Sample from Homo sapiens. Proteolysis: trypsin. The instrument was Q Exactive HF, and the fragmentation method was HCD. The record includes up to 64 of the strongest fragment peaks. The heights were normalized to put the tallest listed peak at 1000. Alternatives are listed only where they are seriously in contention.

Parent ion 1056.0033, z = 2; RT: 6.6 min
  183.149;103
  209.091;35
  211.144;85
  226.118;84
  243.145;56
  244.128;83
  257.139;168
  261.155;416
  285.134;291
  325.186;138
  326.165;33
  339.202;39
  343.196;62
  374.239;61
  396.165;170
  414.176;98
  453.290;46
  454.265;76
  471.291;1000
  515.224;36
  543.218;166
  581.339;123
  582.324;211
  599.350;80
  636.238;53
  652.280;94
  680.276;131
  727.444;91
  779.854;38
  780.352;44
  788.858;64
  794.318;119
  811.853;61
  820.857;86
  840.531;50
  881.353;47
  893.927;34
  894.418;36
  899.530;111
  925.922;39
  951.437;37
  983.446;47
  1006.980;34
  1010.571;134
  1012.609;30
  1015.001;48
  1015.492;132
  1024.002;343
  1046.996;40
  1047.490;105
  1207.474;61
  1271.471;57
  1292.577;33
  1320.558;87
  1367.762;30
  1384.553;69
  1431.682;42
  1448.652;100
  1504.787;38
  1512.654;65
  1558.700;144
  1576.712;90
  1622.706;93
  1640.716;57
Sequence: HFEEHNSM(ox)NELKQPINK (confidence 0.99)
Elemental formula: C90H139N27O30S
Theoretical neutral mass: 2109.9902 Da
Precursor mass error: +0.9 ppm
Order not shown by the fragments: H1-F2, M8-E10, N16-K17
Explained peaks: 261.16 = y2; 374.24 = y3; 471.29 = y4; 599.35 = y5; 727.44 = y6; 840.53 = y7; 285.13 = b2; 414.18 = b3; 543.22 = b4; 680.28 = b5; 794.32 = b6; 881.35 = b7; 1271.47 = b10; 636.24 = b10^2+; 1384.55 = b11; 1512.65 = b12; 1640.72 = b13; 820.86 = b13^2+; 925.92 = b15^2+; 243.15 = y2-18; 244.13 = y2-17; 454.27 = y4-17; 582.32 = y5-17; 1504.79 = y13-64; 396.17 = b3-18; 1207.47 = b10-64; 1320.56 = b11-64; 1448.65 = b12-64; 1576.71 = b13-64; 1622.71 = b13-18; 811.85 = b13-18^2+; 257.14 = a2; 515.22 = a4; 652.28 = a5; 1024.00 = p-64^2+; 1047.00 = p-18^2+; 1047.49 = p-17^2+; 183.15 = int(PI-28); 211.14 = int(PI); 226.12 = int(QP); 325.19 = int(PIN); 339.20 = int(QPI)